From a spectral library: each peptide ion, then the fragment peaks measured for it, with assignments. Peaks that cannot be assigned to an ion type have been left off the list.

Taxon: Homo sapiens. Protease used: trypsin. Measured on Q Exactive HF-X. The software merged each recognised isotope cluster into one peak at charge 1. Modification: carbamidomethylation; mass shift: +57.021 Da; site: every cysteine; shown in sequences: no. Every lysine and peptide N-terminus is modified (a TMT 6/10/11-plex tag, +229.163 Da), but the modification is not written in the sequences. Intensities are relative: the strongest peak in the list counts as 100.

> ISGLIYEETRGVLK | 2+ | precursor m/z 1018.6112
136.08	11	imm. Y
230.17	100	intact tag
315.26	33	a1
343.26	36	b1
376.28	22	y1
430.29	14	b2
487.31	16	b3
489.36	10	y2
572.40	13	a4
600.39	28	b4
645.45	11	y4
685.48	3	a5
713.48	18	b5
876.54	6	b6
885.58	3	y6-NH3
902.60	22	y6
1005.59	8	b7
1010.11	18	precursor-NH3²⁺
1010.60	26	precursor-NH3²⁺ M+1
1031.64	9	y7
1134.63	6	b8
1160.69	6	y8
1323.75	14	y9
1436.84	11	y10
1519.87	3	a12
1547.87	4	b12
1660.95	7	b13
1676.95	3	y13-NH3
Reliability: high, 99%

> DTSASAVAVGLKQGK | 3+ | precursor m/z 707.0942
101.07	2	imm. Q
230.17	37	intact tag
345.20	5	b1
376.28	4	y1
418.25	1	a2
433.30	5	y2
446.25	1	b2
459.81	2	y4²⁺
516.35	1	y5²⁺
533.28	2	b3
561.36	4	y3
604.32	2	b4
663.35	2	a5
679.45	1	y9²⁺
691.35	3	b5
701.43	1	precursor-NH3³⁺
762.39	8	b6
861.45	6	b7
918.62	1	y4
932.49	3	b8
1031.57	3	b9
1088.73	10	y6
1187.79	3	y7
1258.83	5	y8
1558.93	4	b12
2119.28	100	precursor
Reliability: high, 99%

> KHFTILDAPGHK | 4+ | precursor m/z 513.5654
110.07	36	imm. H
120.08	32	imm. F
230.17	100	intact tag
376.28	54	y1
486.81	13	b4²⁺
534.35	10	b5-H2O²⁺
570.36	32	y3
667.41	25	y4
724.49	10	b2
843.56	7	a3
871.56	16	b3
954.59	5	b4-H2O
1313.80	56	b7
1384.84	14	b8
Reliability: high, 99%

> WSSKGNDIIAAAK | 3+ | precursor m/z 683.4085
159.09	2	imm. W
230.17	49	intact tag
376.28	14	y1
388.26	3	a1
416.25	7	b1
447.31	13	y2
503.28	3	b2
518.35	13	y3
589.39	22	y4
590.32	1	b3
702.47	11	y5
815.56	12	y6
919.58	2	a4
947.57	3	b4
1101.65	2	y9
1118.64	5	b6
1215.65	2	b7-H2O
1233.67	100	b7
1318.75	3	a8
1346.75	21	b8
1431.84	3	a9
1459.84	16	b9
1530.87	11	b10
1632.97	7	y12
Reliability: high, 99%

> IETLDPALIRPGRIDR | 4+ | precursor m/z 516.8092
102.06	4	imm. E
112.09	7	imm. R-NH3
141.10	19	int PA-CO
157.13	6	int AL-CO
158.09	5	y1-NH3
169.10	20	int PA
175.12	62	y1
185.13	3	int AL
230.17	40	intact tag
282.18	10	int PAL
315.26	14	a1
403.23	3	y3
444.31	8	a2
472.30	45	b2
483.29	4	y8-NH3²⁺
539.30	3	int PGRID
539.34	4	y9-H2O²⁺
545.35	3	a3
573.35	34	b3
686.43	9	b4
696.38	9	y6-NH3
713.41	8	y6
801.46	45	b5
1078.65	22	y9-NH3
1149.69	41	y10-NH3
1166.72	5	y10
1245.75	29	y11-H2O
1263.77	100	y11
Reliability: high, 99%